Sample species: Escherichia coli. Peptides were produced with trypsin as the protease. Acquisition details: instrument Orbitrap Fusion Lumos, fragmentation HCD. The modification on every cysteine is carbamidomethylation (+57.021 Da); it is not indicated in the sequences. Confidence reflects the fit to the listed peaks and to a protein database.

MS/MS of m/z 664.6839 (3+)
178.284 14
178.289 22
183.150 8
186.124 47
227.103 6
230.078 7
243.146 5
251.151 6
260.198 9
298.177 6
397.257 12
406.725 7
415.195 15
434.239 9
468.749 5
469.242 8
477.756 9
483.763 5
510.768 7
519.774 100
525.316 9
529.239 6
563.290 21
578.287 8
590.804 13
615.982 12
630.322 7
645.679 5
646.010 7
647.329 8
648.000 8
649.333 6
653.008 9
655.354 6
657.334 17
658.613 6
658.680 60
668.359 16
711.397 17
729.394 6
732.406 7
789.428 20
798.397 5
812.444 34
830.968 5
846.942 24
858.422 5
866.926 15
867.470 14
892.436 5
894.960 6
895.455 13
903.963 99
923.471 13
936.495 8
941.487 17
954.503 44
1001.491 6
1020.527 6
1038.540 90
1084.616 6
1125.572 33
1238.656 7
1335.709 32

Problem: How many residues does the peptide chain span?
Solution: Its length is 17 residues.

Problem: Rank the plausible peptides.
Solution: GKNDNKPLSPETWQHLK (0.99)

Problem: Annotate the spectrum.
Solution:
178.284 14 unassigned
178.289 22 unassigned
183.150 8 unassigned
186.124 47 b2
227.103 6 internal-PE
230.078 7 internal-ND
243.146 5 internal-KN
251.151 6 internal-HL
260.198 9 y2
298.177 6 internal-PLS
397.257 12 y3
406.725 7 y6^2
415.195 15 b4
434.239 9 b8^2
468.749 5 b9-H2O^2
469.242 8 b9-NH3^2
477.756 9 b9^2
483.763 5 unassigned
510.768 7 y8-H2O^2
519.774 100 y8^2
525.316 9 y4
529.239 6 b5
563.290 21 y9^2
578.287 8 unassigned
590.804 13 b11^2
615.982 12 unassigned
630.322 7 unassigned
645.679 5 y16^3
646.010 7 y16^3 13C
647.329 8 unassigned
648.000 8 unassigned
649.333 6 unassigned
653.008 9 unassigned
655.354 6 unassigned
657.334 17 b6
658.613 6 unassigned
658.680 60 precursor-H2O^3
668.359 16 y11^2
711.397 17 y5
729.394 6 unassigned
732.406 7 y12^2
789.428 20 y13^2
798.397 5 b14^2
812.444 34 y6
830.968 5 unassigned
846.942 24 y14^2
858.422 5 unassigned
866.926 15 b15^2
867.470 14 b8
892.436 5 unassigned
894.960 6 y15-H2O^2
895.455 13 y15-NH3^2
903.963 99 y15^2
923.471 13 b16^2
936.495 8 b9-H2O
941.487 17 y7
954.503 44 b9
1001.491 6 unassigned
1020.527 6 y8-H2O
1038.540 90 y8
1084.616 6 unassigned
1125.572 33 y9
1238.656 7 y10
1335.709 32 y11